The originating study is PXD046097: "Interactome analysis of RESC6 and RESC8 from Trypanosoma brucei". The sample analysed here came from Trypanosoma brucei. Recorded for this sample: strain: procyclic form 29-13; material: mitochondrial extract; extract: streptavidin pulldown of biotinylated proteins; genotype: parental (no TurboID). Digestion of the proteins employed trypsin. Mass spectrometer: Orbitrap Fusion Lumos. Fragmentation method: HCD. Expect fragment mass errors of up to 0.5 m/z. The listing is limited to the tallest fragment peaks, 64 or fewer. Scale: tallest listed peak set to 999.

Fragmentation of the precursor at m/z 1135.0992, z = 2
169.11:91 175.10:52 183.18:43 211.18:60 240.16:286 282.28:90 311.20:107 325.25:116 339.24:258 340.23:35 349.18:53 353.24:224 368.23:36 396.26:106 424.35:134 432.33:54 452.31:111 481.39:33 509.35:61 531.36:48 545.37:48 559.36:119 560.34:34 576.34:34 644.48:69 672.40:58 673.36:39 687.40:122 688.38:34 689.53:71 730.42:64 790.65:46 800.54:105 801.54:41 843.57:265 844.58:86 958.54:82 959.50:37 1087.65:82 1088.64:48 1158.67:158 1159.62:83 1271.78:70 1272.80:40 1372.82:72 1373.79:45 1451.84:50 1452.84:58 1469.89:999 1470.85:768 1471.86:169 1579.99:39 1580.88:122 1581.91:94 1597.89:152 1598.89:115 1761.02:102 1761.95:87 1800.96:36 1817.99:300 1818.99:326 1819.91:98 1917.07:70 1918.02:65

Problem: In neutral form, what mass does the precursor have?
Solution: Multiplying (m/z − 1.00728) by 2 gives a neutral mass of 2268.184 Da.

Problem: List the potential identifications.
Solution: IPAAVGYQPTLAEDLGQLQER (firm, 99%)

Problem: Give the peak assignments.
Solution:
y1 175.10
a2 183.18
b2 211.18
b3 282.28
a4 325.25
b4 353.24
a5 424.35
y3 432.33
b5 452.31
a6 481.39
b6 509.35
y4 545.37
a7 644.48
b7 672.40
y6 730.42
y14-H2O++ 790.65
b8 800.54
b8 M+1 801.54
y7 843.57
y7 M+1 844.58
y8 958.54
y8 M+1 959.50
y9 1087.65
y9 M+1 1088.64
y10 1158.67
y10 M+1 1159.62
y11 1271.78
y11 M+1 1272.80
y12 1372.82
y12 M+1 1373.79
y13-H2O 1451.84
y13-NH3 1452.84
y13 1469.89
y13 M+1 1470.85
y14-NH3 1580.88
y14-NH3 M+1 1581.91
y14 1597.89
y14 M+1 1598.89
y15 1761.02
y15 M+1 1761.95
y16-NH3 1800.96
y16 1817.99
y16 M+1 1818.99
y17 1917.07
y17 M+1 1918.02

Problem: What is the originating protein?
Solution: ATP synthase subunit beta, mitochondrial (Tb427.03.1380, Q9GPE9), residues 301 to 321.

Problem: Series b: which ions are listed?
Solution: b2, b3, b4, b5, b6, b7 and b8.